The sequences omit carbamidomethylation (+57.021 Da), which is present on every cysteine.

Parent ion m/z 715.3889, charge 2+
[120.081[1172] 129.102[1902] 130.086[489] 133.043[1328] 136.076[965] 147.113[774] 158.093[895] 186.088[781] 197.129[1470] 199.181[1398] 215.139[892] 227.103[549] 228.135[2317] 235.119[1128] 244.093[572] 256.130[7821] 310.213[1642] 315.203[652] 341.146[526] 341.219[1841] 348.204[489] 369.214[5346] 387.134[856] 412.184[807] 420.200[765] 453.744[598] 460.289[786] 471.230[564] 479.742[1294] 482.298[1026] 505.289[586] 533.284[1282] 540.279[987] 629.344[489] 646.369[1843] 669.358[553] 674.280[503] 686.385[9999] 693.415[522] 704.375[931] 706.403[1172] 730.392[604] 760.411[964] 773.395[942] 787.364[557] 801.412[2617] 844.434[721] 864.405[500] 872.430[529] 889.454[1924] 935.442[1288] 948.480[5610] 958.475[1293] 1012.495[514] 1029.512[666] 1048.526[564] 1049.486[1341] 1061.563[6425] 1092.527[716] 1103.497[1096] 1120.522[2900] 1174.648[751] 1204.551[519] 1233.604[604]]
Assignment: no confident match
Observed mass: 1428.763 Da

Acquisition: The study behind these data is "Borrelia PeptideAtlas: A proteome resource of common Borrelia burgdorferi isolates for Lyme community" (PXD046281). Species sampled: Borreliella burgdorferi. Recorded for this sample: run type: fraction series; strain: B31-5A4; extract: total proteome, high pH reversed-phase fractionation; fraction: fraction 4.